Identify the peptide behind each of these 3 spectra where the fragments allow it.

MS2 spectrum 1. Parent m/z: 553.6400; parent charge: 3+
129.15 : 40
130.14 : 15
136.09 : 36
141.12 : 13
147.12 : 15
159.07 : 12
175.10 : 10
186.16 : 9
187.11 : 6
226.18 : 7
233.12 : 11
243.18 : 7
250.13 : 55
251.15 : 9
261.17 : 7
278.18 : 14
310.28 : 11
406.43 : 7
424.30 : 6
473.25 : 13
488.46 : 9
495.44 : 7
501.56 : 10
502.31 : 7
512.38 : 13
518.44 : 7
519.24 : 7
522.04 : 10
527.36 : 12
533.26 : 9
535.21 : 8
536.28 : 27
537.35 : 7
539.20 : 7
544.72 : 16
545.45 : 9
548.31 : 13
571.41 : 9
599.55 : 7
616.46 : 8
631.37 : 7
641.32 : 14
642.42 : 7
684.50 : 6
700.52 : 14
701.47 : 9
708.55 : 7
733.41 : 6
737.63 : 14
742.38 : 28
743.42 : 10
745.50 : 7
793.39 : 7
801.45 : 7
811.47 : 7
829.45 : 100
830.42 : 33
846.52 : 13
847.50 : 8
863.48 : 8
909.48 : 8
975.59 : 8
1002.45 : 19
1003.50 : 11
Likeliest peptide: (cam)-KGISQLETENKNLK (prob. 0.80) or K(cam)GISQLETENKNLK (prob. 0.10)
Labelled peaks (best match): [(147.12, "y1"), (502.31, "y4"), (616.46, "y5"), (745.50, "y6"), (846.52, "y7"), (975.59, "y8"), (488.46, "y8++"), (544.72, "y9++"), (406.43, "y10+++"), (473.25, "y12+++"), (737.63, "y13++"), (186.16, "b1"), (571.41, "b5"), (684.50, "b6"), (700.52, "b12++"), (129.15, "y1-H2O"), (829.45, "y7-NH3"), (226.18, "b2-NH3"), (830.42, "y7-NH3 13C"), (847.50, "y7 13C")]

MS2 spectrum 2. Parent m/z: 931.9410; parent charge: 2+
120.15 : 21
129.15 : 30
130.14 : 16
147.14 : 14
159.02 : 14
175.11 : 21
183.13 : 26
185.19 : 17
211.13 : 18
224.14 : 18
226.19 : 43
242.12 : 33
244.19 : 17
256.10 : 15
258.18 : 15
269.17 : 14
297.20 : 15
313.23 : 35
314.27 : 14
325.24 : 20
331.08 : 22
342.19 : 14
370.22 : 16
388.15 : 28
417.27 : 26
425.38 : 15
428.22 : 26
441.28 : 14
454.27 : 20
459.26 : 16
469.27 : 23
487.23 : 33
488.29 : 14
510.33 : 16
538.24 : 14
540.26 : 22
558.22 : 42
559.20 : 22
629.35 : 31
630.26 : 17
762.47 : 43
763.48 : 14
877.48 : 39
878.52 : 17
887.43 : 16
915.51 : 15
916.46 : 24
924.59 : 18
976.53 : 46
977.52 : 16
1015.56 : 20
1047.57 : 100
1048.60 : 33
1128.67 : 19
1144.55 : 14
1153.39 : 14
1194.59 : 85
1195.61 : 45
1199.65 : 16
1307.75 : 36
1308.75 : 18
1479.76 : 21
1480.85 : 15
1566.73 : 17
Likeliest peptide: AGPASGDLFAVDSEELER (prob. 0.99)
Modifications: none; Chemical formula: C79H123N21O31; Precursor error: -1.0 ppm; Backbone bonds with an ion: 13 of 17; Order not shown by the fragments: A1-G2, S13-E15, L16-E17
Labelled peaks: [(175.11, "y1"), (417.27, "y3"), (762.47, "y6"), (877.48, "y7"), (976.53, "y8"), (1047.57, "y9"), (1194.59, "y10"), (1307.75, "y11"), (1479.76, "y13"), (1566.73, "y14"), (129.15, "b2"), (226.19, "b3"), (297.20, "b4"), (441.28, "b6"), (887.43, "b10"), (538.24, "b7-H2O"), (269.17, "a4"), (120.15, "F immonium"), (763.48, "y6 13C"), (878.52, "y7 13C"), (977.52, "y8 13C"), (1048.60, "y9 13C"), (1195.61, "y10 13C"), (1308.75, "y11 13C"), (1480.85, "y13 13C")]

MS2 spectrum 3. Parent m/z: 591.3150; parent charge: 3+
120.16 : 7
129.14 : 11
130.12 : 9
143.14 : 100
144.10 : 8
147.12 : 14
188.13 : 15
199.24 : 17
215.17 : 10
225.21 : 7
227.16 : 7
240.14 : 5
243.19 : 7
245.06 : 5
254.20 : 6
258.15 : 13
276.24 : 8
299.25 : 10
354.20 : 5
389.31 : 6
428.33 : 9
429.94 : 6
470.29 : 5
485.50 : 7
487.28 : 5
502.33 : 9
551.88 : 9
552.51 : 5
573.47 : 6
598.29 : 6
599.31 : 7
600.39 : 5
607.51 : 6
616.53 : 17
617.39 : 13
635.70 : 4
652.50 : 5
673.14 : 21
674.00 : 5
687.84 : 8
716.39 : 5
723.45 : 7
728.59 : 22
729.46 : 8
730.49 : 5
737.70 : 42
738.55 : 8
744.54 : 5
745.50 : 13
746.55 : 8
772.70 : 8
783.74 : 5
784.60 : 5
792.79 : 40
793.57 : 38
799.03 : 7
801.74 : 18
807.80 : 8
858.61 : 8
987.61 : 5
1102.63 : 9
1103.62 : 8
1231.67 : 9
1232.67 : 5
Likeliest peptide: (cam)-IQELEDEIKDLLEK (prob. 0.85)
Modifications: carbamidomethylation on the N-terminus; Chemical formula: C77H130N18O29; Precursor error: -1.1 ppm; Backbone bonds with an ion: 13 of 13; Order not shown by the fragments: none
Labelled peaks: [(147.12, "y1"), (276.24, "y2"), (389.31, "y3"), (502.33, "y4"), (617.39, "y5"), (745.50, "y6"), (858.61, "y7"), (429.94, "y7++"), (987.61, "y8"), (1102.63, "y9"), (551.88, "y9++"), (1231.67, "y10"), (616.53, "y10++"), (673.14, "y11++"), (737.70, "y12++"), (801.74, "y13++"), (299.25, "b2"), (428.33, "b3"), (129.14, "y1-H2O"), (258.15, "y2-H2O"), (599.31, "y5-H2O"), (607.51, "y10-H2O++"), (143.14, "a1"), (746.55, "y6 13C"), (1103.62, "y9 13C"), (1232.67, "y10 13C")]

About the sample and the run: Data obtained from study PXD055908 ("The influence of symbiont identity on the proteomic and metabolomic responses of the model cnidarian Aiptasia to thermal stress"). organism=Exaiptasia diaphana. Sample conditions: material: host tissue fraction (symbionts removed). Digestion protease: trypsin. Which instrument and fragmentation? Orbitrap Fusion Lumos and HCD. Fragments were measured at unit resolution, so match them within 0.5 m/z.